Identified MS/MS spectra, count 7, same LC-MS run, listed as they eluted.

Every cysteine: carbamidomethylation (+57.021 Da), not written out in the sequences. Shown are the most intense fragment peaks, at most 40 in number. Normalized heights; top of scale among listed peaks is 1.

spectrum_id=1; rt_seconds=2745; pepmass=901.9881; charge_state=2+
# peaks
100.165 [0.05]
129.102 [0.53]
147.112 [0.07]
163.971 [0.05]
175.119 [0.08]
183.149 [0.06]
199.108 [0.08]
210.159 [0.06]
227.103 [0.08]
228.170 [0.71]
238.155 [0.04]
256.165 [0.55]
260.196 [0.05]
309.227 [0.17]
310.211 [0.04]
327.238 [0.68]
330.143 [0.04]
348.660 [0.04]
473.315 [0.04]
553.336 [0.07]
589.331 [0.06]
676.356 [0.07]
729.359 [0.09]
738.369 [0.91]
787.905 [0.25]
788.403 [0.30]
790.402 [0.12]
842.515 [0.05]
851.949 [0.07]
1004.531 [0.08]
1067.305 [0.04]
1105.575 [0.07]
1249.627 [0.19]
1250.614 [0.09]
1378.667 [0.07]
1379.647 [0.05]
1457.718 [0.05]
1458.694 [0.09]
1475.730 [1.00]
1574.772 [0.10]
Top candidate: VKVPEGSTTLNSSQNLK at M+1
Confidence: 99%
Lower-ranked matches: none
Intensity explained: 84%; Measured neutral mass: 1801.962 Da (M+1 peak)
Peak labels: y14 1475.730 | y14++ 738.369 | b2 228.170 | b3 327.238 | y1-H2O 129.102 | y15++ isotope 788.403 | y15++ 787.905 | y12 1249.627 | b3-H2O 309.227 | y7 790.402 | y15 1574.772 | y14-H2O++ 729.359 | y14-NH3 1458.694 | y9 1004.531 | int PE-CO 199.108 | int PE 227.103 | y1 147.112 | y6 676.356 | y13 1378.667 | y10 1105.575 | y16++ 851.949 | b5 553.336 | y5 589.331 | b2-H2O 210.159 | y14-H2O 1457.718 | y2 260.196 | b3-NH3 310.211

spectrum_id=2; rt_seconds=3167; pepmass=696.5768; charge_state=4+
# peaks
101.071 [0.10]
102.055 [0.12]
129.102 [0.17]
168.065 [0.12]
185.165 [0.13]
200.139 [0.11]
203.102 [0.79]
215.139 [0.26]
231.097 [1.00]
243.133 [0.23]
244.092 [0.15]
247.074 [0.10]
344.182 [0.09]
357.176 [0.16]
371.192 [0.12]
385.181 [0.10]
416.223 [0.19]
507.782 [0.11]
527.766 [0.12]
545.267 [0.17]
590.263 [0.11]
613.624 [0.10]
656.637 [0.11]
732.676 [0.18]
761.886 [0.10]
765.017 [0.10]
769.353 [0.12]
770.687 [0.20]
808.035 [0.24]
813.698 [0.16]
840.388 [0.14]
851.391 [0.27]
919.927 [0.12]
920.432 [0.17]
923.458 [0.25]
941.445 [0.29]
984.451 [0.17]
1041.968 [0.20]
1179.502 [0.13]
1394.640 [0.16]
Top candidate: TELENLDESNDKPNEITASHEGSPR at M+1
Confidence: 98%
Lower-ranked matches: none
Intensity explained: 76%; Measured neutral mass: 2782.278 Da (M+1 peak)
Peak labels: b2 231.097 | a2 203.102 | y9 941.445 | y23+++ 851.391 | int IT 215.139 | int EL 243.133 | y19++ 1041.968 | y21+++ 770.687 | y4 416.223 | y20+++ 732.676 | y5 545.267 | y17++ isotope 920.432 | y18++ 984.451 | int LEN 357.176 | y13 1394.640 | y22+++ 813.698 | int EN 244.092 | y8 840.388 | Imm-E 102.055 | y17++ 919.927 | y10++ 527.766 | y7 769.353 | y18+++ 656.637 | y14++ 761.886 | y17+++ 613.624 | y7++ 385.181 | b3 344.182

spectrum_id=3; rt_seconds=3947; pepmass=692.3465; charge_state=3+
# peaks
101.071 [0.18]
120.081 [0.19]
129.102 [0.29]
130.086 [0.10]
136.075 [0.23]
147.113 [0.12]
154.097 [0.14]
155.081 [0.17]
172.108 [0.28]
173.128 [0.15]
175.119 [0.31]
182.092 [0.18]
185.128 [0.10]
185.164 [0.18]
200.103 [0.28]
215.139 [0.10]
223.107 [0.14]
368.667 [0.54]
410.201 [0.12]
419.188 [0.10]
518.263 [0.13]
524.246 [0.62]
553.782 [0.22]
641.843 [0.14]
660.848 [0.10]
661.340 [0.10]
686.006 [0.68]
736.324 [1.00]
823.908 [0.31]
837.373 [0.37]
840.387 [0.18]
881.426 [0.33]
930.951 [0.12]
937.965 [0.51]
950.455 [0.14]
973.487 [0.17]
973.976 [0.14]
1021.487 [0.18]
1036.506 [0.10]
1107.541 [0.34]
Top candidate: QALDGDRTPVALTPDYGER at M+1
Confidence: 99%
Lower-ranked matches: none
Intensity explained: 81%; Measured neutral mass: 2074.018 Da (M+1 peak)
Peak labels: y6 736.324 | parent-H2O+++ 686.006 | y4 524.246 | y6++ 368.667 | y17++ 937.965 | y7 837.373 | b11-NH3 1107.541 | y16++ 881.426 | y1 175.119 | y15++ 823.908 | a2 172.108 | b2 200.103 | Imm-Y 136.075 | b11-H2O++ 553.782 | y9 1021.487 | a1 101.071 | b8-NH3 840.387 | b2-H2O 182.092 | y18++ 973.487 | y8 950.455 | b10-H2O++ 518.263 | b4-H2O 410.201 | y7++ 419.188 | b10-NH3 1036.506 | int AL 185.128 | b13-H2O++ 660.848 | int LT 215.139 | b13-NH3++ 661.340

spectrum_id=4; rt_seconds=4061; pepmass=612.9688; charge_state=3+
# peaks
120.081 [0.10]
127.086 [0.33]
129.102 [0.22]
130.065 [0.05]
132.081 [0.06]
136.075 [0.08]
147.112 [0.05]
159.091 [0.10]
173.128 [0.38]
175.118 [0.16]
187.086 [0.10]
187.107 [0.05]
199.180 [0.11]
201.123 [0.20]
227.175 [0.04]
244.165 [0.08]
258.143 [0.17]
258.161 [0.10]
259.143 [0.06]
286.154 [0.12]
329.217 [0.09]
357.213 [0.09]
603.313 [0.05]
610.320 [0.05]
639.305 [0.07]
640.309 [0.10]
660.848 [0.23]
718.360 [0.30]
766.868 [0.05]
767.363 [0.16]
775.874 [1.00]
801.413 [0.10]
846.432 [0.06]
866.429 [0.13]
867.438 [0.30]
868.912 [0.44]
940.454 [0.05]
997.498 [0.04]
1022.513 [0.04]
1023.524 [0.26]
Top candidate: VWDDTYRVPTEEVAR at M+1
Confidence: 99%
Lower-ranked matches: none
Intensity explained: 47%; Measured neutral mass: 1835.885 Da (M+1 peak)
Peak labels: y13++ 775.874 | y14++ 868.912 | y12++ 718.360 | y11++ 660.848 | y13-NH3++ 767.363 | y1 175.118 | b2 286.154 | a2 258.161 | Imm-W 159.091 | y7 801.413 | Imm-Y 136.075 | y10++ 610.320 | y5 603.313 | y13-H2O++ 766.868

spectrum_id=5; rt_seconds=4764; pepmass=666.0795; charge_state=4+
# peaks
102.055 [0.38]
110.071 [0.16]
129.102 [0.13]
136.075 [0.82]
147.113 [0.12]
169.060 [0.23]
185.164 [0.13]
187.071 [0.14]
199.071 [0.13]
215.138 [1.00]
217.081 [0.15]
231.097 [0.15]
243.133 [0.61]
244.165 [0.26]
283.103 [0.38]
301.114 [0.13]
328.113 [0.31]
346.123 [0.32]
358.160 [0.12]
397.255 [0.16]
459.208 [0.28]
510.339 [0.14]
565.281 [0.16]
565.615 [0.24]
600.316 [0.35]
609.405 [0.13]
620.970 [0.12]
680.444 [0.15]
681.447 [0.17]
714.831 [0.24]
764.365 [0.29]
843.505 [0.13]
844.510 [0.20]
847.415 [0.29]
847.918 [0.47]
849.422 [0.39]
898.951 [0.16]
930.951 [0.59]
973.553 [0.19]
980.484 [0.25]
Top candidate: LEDTELVYGIVVDKDM(+15.99)SHPQMPK at M+1
Confidence: 95%
Lower-ranked matches: none
Intensity explained: 68%; Measured neutral mass: 2660.289 Da (M+1 peak)
Peak labels: a2 215.138 | Imm-Y 136.075 | b2 243.133 | y16++ 930.951 | y15++ 849.422 | Imm-E 102.055 | y5 600.316 | int EDT 346.123 | int EDT-H2O 328.113 | y13++ 764.365 | b4 459.208 | y2 244.165 | y17++ 980.484 | y12++ 714.831 | Imm-H 110.071 | y16-CH4SO++ 898.951 | int DT 217.081 | int TE 231.097 | int DT-H2O 199.071 | y1-H2O 129.102 | b3 358.160 | y16+++ 620.970 | y1 147.113

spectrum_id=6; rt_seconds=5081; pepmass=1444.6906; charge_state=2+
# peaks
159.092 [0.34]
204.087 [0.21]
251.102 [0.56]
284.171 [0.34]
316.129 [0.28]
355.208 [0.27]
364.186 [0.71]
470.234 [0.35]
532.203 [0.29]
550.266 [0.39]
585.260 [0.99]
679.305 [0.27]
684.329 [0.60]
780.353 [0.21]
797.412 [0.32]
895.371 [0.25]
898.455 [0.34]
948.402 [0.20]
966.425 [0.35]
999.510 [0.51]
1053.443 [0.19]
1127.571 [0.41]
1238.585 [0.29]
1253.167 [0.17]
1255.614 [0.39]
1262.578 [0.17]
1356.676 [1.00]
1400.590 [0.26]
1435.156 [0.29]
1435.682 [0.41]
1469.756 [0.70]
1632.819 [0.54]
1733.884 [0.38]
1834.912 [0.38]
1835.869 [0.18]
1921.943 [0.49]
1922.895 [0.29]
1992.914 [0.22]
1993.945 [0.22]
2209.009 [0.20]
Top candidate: SYIWETDASTTYLTQQTTLVDDAHK at M+1
Confidence: 99%
Lower-ranked matches: none
Intensity explained: 86%; Measured neutral mass: 2887.367 Da (M+1 peak)
Peak labels: y12 1356.676 | y5 585.260 | b3 364.186 | y13 1469.756 | y6 684.329 | b2 251.102 | y14 1632.819 | y9 999.510 | y17 1921.943 | parent-NH3++ 1435.682 | y10 1127.571 | b4 550.266 | y11 1255.614 | y16 1834.912 | b8 966.425 | y4 470.234 | y8 898.455 | Imm-W 159.092 | y2 284.171 | y7 797.412 | y11-NH3 1238.585 | int WETD 532.203 | int WE 316.129 | y3 355.208 | b5 679.305 | b12-H2O 1400.590 | b7 895.371 | b6 780.353 | b8-H2O 948.402 | b9 1053.443 | y22++ 1262.578

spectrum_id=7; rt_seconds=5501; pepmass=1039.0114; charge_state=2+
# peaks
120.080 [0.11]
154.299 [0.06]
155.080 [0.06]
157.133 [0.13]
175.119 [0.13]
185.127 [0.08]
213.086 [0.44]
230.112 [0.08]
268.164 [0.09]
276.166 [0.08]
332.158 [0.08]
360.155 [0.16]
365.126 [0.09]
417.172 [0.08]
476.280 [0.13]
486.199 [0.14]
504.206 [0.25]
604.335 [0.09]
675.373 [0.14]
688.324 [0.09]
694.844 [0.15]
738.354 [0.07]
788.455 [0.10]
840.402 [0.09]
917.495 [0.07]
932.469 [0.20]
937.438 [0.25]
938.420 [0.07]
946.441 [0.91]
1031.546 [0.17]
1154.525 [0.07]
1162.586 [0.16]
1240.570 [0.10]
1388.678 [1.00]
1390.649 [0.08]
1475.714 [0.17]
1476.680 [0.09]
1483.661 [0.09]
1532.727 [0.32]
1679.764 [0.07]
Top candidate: ALPDFGSPEMNELAQSITR at M+1
Confidence: 99%
Lower-ranked matches: none
Intensity explained: 81%; Measured neutral mass: 2076.008 Da (M+1 peak)
Peak labels: y12 1388.678 | y17++ 946.441 | int PD 213.086 | y14 1532.727 | y17-H2O++ 937.438 | int PDFGS 504.206 | y9 1031.546 | y13 1475.714 | int PDF 360.155 | y10 1162.586 | y12++ 694.844 | y6 675.373 | y1 175.119 | a2 157.133 | y4 476.280 | Imm-F 120.080 | y7 788.455 | y15++ 840.402 | b7 688.324 | y5 604.335 | b2 185.127 | int PDFG 417.172 | y2 276.166 | y15 1679.764 | y13++ 738.354 | y8 917.495

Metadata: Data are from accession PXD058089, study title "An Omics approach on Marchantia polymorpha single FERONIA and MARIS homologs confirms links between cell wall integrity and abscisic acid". In terms of species, the sample is from Marchantia polymorpha. Digest: trypsin. The instrument in this experiment was Q Exactive Plus; ions were fragmented by HCD.